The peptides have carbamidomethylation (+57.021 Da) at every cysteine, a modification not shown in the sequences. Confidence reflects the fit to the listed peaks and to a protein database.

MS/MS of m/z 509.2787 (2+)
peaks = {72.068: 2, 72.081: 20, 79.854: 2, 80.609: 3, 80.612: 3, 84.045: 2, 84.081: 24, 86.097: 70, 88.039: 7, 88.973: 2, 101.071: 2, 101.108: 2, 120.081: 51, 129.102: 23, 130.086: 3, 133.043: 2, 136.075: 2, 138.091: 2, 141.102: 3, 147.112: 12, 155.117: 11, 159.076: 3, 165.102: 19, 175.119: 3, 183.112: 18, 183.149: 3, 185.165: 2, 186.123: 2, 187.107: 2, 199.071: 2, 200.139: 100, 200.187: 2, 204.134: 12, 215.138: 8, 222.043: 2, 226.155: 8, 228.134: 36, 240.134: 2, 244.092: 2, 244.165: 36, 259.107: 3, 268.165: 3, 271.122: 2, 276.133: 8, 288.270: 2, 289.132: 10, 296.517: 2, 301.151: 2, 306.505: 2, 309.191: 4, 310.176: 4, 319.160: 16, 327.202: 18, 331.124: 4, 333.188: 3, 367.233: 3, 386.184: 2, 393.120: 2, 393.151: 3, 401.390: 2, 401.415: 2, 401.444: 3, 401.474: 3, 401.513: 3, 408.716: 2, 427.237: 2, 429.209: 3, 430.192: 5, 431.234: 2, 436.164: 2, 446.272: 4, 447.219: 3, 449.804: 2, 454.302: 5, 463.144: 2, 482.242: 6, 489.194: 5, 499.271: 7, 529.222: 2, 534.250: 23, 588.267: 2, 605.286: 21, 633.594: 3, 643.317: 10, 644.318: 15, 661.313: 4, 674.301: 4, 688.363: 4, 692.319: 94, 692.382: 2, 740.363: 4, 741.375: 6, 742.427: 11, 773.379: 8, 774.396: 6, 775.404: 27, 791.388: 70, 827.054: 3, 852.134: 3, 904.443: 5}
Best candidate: FQCKPIPK, probability 99%
Monoisotopic mass: 1016.5477 Da; Explained intensity: 29%; Bond coverage: 6 of 7; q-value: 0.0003; Precursor neutral mass: 1016.543 Da; Stretches of unproven order: F1-Q2
Peak labels: 84.045 immonium Q-NH3, 84.081 immonium K-NH3, 86.097 immonium L/I, 101.071 immonium Q, 101.108 immonium K, 120.081 immonium F, 129.102 y1-H2O, 130.086 y1-NH3, 133.043 immonium C(cam), 147.112 y1, 226.155 y2-H2O, 244.165 y2, 259.107 b2-NH3, 276.133 b2, 386.184 int. CKP, 427.237 y7-NH3²⁺, 436.164 b3, 454.302 y4, 499.271 int. CKPI, 661.313 b5, 742.427 y6, 774.396 b6

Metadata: The material is from Schistosoma mansoni. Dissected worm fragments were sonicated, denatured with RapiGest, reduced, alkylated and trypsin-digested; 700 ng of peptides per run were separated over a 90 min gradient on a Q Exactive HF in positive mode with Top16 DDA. Conditions of this sample: material: esophageal fragment of adult worm; time: adult, 45 days after mouse infection. Protease for the digest: trypsin. What were the spectra measured on? Q Exactive HF.